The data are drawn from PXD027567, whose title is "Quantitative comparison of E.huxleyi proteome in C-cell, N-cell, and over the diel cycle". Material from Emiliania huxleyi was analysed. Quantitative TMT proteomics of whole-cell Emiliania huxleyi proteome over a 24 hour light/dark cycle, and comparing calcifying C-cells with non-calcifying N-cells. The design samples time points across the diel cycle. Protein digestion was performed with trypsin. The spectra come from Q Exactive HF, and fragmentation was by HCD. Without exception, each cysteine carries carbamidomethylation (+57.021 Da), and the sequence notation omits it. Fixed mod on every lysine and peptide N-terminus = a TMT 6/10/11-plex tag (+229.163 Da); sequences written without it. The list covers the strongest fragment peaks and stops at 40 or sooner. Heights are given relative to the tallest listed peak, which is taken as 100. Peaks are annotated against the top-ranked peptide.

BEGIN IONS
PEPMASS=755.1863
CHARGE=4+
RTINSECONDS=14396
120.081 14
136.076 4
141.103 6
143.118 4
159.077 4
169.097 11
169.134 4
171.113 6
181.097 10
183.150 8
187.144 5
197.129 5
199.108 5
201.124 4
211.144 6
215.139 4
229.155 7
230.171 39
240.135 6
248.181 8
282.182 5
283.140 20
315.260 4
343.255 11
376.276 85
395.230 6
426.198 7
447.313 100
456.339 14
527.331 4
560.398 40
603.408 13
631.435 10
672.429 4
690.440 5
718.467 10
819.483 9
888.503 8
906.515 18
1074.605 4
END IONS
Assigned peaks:
- 376.276: y1
- 447.313: y2
- 560.398: y3
- 631.435: y4
- 718.467: y5
- 343.255: b1
- 456.339: b2
- 603.408: b3
- 690.440: b4
- 819.483: b5
- 906.515: b6
- 1074.605: b8
- 672.429: b4-H2O
- 888.503: b6-H2O
- 315.260: a1
- 141.103: internal PA-CO
- 143.118: internal AV-CO
- 159.077: internal SA
- 169.097: internal PA
- 171.113: internal AV
- 181.097: internal PT-H2O
- 187.144: internal TL-CO
- 197.129: internal TL-H2O
- 199.108: internal PT
- 201.124: internal LS
- 215.139: internal TL
- 283.140: internal PAN
- 120.081: immonium F
- 230.171: intact tag
Proposed peptides:
1. LIFSESPANPTLTLTDLSAVSALAK, probability 99%
Mods: only the fixed ones
Elemental formula: C131[13C]8H231N29[15N]2O42
Calculated monoisotopic mass: 3016.7102 Da
Bond coverage: 12 of 24
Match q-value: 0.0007
Observed mass: 3016.716 Da